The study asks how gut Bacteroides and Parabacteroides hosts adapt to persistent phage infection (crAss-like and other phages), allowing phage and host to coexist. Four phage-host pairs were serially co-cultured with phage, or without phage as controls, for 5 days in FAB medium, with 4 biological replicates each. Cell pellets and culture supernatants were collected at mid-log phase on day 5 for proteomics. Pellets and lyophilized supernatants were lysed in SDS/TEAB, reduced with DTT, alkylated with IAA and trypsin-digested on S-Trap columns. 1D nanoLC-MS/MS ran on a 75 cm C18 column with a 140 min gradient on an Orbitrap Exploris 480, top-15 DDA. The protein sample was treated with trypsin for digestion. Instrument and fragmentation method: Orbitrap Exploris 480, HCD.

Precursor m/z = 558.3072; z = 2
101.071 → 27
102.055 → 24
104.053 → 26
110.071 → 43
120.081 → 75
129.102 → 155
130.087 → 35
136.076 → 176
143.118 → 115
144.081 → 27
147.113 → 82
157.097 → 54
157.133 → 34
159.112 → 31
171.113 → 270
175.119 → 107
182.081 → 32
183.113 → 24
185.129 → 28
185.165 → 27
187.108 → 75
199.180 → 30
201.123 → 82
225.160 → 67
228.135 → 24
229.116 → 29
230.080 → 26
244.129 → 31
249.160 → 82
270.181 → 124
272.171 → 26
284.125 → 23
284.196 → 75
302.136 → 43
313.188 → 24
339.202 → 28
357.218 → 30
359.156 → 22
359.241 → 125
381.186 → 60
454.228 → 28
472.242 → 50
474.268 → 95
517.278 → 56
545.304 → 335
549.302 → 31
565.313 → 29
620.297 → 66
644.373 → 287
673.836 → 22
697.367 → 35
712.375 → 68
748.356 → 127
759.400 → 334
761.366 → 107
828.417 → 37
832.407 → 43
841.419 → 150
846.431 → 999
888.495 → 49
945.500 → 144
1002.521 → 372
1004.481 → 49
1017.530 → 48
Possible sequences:
  LGVSDVADAIR, 99%
Modified residues: none; Formula: C47H82N14O17; Calculated mass: 1114.5982 Da; Intensity explained: 67%; From protein: TonB-dependent receptor (DWX27_21235, A0AAQ0LJZ1); Residues: 74-84; Taxon: Bacteroides intestinalis; Stretches of unproven order: none
Identified fragments: 129.10 [internal-GV-CO], 143.12 [a(2)], 157.10 [internal-GV], 157.13 [internal-AI-CO], 159.11 [internal-VS-CO], 171.11 [b(2)], 175.12 [y(1)], 185.13 [internal-AI], 187.11 [internal-VS], 244.13 [internal-GVS], 270.18 [b(3)], 284.13 [internal-VSD-H2O], 302.14 [internal-VSD], 339.20 [b(4)-H2O], 357.22 [b(4)], 359.16 [internal-GVSD], 359.24 [y(3)], 454.23 [b(5)-H2O], 472.24 [b(5)], 474.27 [y(4)], 545.30 [y(5)], 549.30 [precursor-H2O(2+)], 644.37 [y(6)], 759.40 [y(7)], 828.42 [b(9)], 846.43 [y(8)], 945.50 [y(9)], 1002.52 [y(10)]
Likely interfering peptide: GLLAPM[+15.9949]PWSK [z=2] - 147.11 [y(1)], 284.20 [b(3)], 517.28 [y(4)], 761.37 [y(6)], 832.41 [y(7)]